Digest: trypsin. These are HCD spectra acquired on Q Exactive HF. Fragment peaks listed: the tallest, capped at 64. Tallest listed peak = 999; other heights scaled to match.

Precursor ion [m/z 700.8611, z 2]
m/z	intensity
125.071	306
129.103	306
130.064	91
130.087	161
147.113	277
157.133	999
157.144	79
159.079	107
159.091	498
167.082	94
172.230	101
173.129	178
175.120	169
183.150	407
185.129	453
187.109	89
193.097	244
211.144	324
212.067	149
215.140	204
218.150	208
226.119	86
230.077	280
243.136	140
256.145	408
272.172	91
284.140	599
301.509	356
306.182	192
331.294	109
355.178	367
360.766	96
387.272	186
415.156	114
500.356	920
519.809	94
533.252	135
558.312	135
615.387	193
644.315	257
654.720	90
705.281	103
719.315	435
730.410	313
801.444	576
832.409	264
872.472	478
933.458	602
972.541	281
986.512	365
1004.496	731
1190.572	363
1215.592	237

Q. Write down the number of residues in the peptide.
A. The peptide has 13 residues.

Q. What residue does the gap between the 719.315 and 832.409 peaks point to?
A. The residue matching the gap of 113.094 is leucine or isoleucine (L/I), residue mass 113.084.

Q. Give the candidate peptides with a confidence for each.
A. IPWATLGEEGEAK 99%

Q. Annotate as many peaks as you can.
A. 129.10 y1-H2O+; 130.09 y1-NH3+; 147.11 y1+; 159.09 imm W; 183.15 a2+; 211.14 b2+; 218.15 y2+; 355.18 int(PWA); 533.25 y5+; 644.32 y12++; 719.32 y7+; 832.41 y8+; 933.46 y9+; 1004.50 y10+; 1190.57 y11+